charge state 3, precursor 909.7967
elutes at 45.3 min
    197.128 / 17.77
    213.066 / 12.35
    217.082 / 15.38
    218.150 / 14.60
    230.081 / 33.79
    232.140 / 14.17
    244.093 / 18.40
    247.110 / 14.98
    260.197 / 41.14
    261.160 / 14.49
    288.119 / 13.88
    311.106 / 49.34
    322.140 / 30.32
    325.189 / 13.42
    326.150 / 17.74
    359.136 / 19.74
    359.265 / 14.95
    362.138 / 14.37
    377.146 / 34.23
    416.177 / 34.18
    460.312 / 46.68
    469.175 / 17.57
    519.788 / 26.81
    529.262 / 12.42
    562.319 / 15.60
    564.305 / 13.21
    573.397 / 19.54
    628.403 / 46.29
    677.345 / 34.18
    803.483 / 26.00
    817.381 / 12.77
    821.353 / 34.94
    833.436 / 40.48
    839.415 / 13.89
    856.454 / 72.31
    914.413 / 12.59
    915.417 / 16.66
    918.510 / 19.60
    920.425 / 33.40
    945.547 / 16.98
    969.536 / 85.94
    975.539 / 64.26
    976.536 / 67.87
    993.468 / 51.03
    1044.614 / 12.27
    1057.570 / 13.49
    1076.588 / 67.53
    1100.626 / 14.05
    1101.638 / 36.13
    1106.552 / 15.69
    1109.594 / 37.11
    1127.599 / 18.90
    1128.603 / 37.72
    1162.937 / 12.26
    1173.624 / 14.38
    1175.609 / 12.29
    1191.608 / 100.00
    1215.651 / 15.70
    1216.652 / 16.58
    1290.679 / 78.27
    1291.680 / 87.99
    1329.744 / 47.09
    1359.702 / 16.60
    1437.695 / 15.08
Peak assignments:
260.20,y2 +LK
359.27,y3 +V
460.31,y4 +T
573.40,y5 +L
803.48,y7 +TE
918.51,y8 +D
975.54,y9 +G
1076.59,y10 +T
1191.61,y11 +D
288.12,b3 +TAD
416.18,b4 +Q
529.26,b5 +I
856.45,b8 +AK[Carbamidomethyl]A
969.54,b9 +I
1127.60,b11 +SA
564.31,b11 2+
1290.68,b12 +Y
1437.70,b13 +M[Oxidation]
839.42,b8-NH3
519.79,b10-H2O 2+
1109.59,b11-H2O
217.08,DT internal
244.09,DQ internal
247.11,M[Oxidation]V internal
311.11,YM[Oxidation] internal
322.14,SAY internal
362.14,M[Oxidation]VD internal
469.18,SAYM[Oxidation] internal
976.54,y9 iso1
1291.68,b12 iso1
Match: TADQIAK[Carbamidomethyl]AISAYM[Oxidation]VDTGDTELTVLK [0.70]
Measured neutral mass: 2726.368 Da

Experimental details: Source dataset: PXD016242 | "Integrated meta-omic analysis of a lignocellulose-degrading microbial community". Cleavage enzyme: trypsin. Recorded with HCD fragmentation (instrument: Q Exactive).